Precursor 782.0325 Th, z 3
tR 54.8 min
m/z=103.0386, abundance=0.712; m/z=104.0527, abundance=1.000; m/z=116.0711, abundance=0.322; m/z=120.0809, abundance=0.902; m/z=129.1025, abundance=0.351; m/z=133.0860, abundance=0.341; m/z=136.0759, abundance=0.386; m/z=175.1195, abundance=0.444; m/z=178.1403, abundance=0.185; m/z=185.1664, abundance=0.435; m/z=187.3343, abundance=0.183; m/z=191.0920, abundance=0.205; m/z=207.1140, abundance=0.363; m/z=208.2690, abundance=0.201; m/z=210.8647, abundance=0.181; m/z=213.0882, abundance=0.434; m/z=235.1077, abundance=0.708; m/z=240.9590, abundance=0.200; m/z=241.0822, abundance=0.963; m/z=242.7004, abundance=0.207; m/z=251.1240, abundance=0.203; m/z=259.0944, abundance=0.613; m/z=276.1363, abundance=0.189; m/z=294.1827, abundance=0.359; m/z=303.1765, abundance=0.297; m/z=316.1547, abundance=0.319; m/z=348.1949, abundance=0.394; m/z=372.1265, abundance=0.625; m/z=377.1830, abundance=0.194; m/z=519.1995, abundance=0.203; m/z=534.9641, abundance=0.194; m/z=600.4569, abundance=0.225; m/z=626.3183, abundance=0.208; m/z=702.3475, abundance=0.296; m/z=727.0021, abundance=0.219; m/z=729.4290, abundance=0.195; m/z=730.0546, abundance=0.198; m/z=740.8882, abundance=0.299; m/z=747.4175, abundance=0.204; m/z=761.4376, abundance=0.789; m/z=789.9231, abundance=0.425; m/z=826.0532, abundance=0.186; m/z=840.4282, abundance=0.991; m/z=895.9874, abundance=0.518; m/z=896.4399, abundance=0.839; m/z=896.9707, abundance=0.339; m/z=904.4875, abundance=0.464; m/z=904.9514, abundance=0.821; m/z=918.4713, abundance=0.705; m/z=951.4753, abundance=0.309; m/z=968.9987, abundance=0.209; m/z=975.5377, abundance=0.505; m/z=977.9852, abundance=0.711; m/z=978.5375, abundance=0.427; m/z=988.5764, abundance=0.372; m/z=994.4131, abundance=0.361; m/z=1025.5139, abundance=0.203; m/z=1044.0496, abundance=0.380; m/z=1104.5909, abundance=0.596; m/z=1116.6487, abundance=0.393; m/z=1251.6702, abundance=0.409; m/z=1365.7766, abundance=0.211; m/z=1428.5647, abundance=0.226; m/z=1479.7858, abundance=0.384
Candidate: (ac)-TDMFQTVDLFEGKDMAAVQR, probability 90%
Precursor mass error: -5.1 ppm | Intensity explained: 32% | Backbone bonds with an ion: 7 of 19 | Protein match: Transgelin (TAGLN, Q01995) | Position in protein: 109-128 | Taxon: Homo sapiens | Precursor neutral mass: 2343.076 Da
Annotation: 104.05 [M immonium], 116.07 [a1], 120.08 [F immonium], 175.12 [y1], 241.08 [b2-H2O], 259.09 [b2], 303.18 [y2], 372.13 [b3-H2O], 377.18 [FQT internal], 519.20 [b4-H2O], 626.32 [y11 2+], 840.43 [y15 2+], 918.47 [y8], 969.00 [y17-H2O 2+], 977.99 [y17 2+]

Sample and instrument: Sampled organism(s): Homo sapiens. Protein digestion was performed with trypsin. How were the ions fragmented? By HCD.